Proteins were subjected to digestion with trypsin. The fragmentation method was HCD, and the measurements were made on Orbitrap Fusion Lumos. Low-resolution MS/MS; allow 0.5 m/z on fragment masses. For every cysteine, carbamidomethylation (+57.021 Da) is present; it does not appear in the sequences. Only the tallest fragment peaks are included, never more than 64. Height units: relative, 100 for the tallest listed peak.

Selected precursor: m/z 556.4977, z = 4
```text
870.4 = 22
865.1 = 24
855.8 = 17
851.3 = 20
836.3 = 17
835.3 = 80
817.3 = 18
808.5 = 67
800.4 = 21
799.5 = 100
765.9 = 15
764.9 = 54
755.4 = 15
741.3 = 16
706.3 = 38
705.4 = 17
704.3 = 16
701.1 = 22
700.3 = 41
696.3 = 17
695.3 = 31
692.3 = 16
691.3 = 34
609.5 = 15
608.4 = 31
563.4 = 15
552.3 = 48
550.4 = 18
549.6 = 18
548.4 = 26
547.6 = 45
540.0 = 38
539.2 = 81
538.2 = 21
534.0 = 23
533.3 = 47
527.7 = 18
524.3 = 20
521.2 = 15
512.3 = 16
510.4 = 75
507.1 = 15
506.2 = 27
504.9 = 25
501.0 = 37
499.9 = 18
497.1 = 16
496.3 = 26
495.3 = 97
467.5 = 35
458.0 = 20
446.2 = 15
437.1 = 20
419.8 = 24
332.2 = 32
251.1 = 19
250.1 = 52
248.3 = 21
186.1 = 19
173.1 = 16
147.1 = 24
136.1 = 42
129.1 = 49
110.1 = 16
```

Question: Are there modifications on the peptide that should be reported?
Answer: Yes, this peptide carries acetylation on the N-terminus.

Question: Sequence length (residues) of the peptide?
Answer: Residue count: 17.

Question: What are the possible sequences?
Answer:
#1 [+42.0106]-TERFDCHHCNESLYGKK	high

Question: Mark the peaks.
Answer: imm H at 110.1 | y1-H2O at 129.1 | imm Y at 136.1 | y1 at 147.1 | y4²⁺ at 248.3 | y3 at 332.2 | b10³⁺ at 467.5 | y4 at 495.3 | y4 iso1 at 496.3 | b11³⁺ at 510.4 | b12³⁺ at 539.2 | precursor-H2O⁴⁺ at 552.3 | b8²⁺ at 563.4 | y5 at 608.4 | y5 iso1 at 609.5 | b5 at 691.3 | b5 iso1 at 692.3 | y6 at 695.3 | y6 iso1 at 696.3 | b10²⁺ at 700.3 | b11²⁺ at 764.9 | b12²⁺ at 808.5 | b6 at 851.3 | b13-H2O²⁺ at 855.8 | b13²⁺ at 865.1